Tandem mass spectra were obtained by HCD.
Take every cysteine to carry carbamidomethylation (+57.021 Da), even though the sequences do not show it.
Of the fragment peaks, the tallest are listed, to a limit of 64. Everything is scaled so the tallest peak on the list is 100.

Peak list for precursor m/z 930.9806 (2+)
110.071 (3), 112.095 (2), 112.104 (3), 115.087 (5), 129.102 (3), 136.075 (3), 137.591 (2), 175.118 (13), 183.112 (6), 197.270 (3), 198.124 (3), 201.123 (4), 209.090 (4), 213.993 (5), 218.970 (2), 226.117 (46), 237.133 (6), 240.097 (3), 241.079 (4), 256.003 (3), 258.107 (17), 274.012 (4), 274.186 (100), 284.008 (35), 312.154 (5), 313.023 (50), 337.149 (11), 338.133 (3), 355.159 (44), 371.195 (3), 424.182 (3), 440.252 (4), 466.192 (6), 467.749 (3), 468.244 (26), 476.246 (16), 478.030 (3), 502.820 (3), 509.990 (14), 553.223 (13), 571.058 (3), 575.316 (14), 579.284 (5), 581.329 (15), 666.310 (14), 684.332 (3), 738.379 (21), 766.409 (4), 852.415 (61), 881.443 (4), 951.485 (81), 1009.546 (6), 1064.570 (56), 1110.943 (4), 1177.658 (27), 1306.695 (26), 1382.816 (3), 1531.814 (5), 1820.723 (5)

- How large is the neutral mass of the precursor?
  Evaluating 2 × (m/z − 1.00728) gives 1859.947 Da.

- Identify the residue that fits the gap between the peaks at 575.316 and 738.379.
  A difference of 163.063 is observed; it matches tyrosine (Y), residue mass 163.063.

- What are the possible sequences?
  LSEPQELLVNYVSDVR [confident]

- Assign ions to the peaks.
  136.075	imm(Y)
175.118	y1+
183.112	b2-H2O+
198.124	internal-PQ-CO
201.123	b2+
226.117	internal-PQ
240.097	internal-QE-H2O
258.107	internal-QE
274.186	y2+
312.154	b3-H2O+
337.149	internal-EPQ-H2O
355.159	internal-EPQ
371.195	internal-QEL
468.244	internal-PQEL
476.246	y4+
575.316	y5+
581.329	internal-PQELL
666.310	b6-H2O+
738.379	y6+
766.409	y13++
852.415	y7+
951.485	y8+
1009.546	b9+
1064.570	y9+
1177.658	y10+
1306.695	y11+
1531.814	y13+

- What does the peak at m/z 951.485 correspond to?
  The signal at m/z 951.485 is annotated y8+: the last 8 residues (VNYVSDVR), charge 1+.

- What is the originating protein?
  Cell surface glycoprotein MUC18 (MCAM, P43121), residues 332 to 347.